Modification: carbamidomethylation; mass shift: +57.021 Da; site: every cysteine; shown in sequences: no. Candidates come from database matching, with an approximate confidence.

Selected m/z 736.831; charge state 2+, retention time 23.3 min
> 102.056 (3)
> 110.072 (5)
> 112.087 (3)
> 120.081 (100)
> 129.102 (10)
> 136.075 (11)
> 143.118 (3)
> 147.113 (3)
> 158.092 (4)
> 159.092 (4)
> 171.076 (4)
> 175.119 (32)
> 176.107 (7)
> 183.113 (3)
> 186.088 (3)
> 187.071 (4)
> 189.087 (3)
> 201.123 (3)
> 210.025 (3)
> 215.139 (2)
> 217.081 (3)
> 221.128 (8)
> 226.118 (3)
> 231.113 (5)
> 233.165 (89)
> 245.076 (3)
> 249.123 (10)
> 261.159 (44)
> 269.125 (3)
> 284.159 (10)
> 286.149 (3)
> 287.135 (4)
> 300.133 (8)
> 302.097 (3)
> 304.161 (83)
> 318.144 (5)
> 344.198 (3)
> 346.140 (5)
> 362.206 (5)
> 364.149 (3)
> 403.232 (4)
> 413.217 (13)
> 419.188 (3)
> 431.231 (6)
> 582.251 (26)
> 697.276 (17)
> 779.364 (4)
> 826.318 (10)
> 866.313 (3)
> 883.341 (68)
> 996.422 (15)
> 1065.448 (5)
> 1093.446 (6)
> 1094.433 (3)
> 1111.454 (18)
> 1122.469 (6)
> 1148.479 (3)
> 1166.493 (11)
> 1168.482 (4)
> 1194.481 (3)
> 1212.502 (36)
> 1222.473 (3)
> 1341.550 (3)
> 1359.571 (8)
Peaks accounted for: 102.056 -> imm. E | 112.087 -> imm. R-NH3 | 120.081 -> imm. F | 136.075 -> imm. Y | 158.092 -> y1-NH3 | 175.119 -> y1 | 187.071 -> GE internal | 189.087 -> TS[Formyl]-CO internal | 217.081 -> TS[Formyl] internal | 221.128 -> FT-CO internal | 231.113 -> FT-H2O internal | 233.165 -> a2 | 245.076 -> ED internal | 249.123 -> FT internal | 261.159 -> b2 | 286.149 -> y2-H2O | 287.135 -> y2-NH3 | 302.097 -> GED internal | 304.161 -> y2 | 344.198 -> b3-H2O | 346.140 -> FTS[Formyl]-H2O internal | 362.206 -> b3 | 364.149 -> FTS[Formyl] internal | 419.188 -> y3 | 582.251 -> y4 | 697.276 -> y5 | 826.318 -> y6 | 866.313 -> y7-NH3 | 883.341 -> y7 | 996.422 -> y8 | 1093.446 -> y9-H2O | 1094.433 -> y9-NH3 | 1111.454 -> y9 | 1194.481 -> y10-H2O | 1212.502 -> y10 | 1341.550 -> y11-H2O | 1359.571 -> y11
Possible peptides: {"IFTS[Formyl]IGEDYDER": "very likely"}
Modifications: formylation on S4 | Molecular formula: C64H93N15O25 | Monoisotopic mass: 1471.6467 Da | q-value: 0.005 | From protein: Prohibitin 1 (PHB1, P35232) | Species: Homo sapiens | Stretches of unproven order: none

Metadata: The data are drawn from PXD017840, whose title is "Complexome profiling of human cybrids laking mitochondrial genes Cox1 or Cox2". Derived from Homo sapiens. Sample details: run type: fraction series; strain: 143B osteosarcoma-derived cybrid; genotype: lacking mitochondrial MT-CO1 (Cox1); extract: blue-native gel slice, in-gel tryptic digest; fraction: 37. Enzyme used for proteolysis: trypsin. How were the spectra acquired? On Q Exactive, using HCD.